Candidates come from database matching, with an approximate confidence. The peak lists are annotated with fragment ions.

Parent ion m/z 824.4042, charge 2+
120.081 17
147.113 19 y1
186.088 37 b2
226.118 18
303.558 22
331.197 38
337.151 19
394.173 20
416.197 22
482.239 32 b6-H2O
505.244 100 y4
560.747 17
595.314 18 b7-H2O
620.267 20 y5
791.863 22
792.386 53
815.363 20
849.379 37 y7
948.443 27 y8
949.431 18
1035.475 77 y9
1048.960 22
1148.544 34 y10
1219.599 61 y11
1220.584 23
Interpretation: GQGSVALSVTQDP(ox)AC(pam)K 0.75
Precursor neutral mass: 1646.794 Da

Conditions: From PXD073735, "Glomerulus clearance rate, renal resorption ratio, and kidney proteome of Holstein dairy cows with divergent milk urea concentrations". Organism of origin: Bos taurus. Digestion protease: trypsin. These spectra were measured on Q Exactive HF.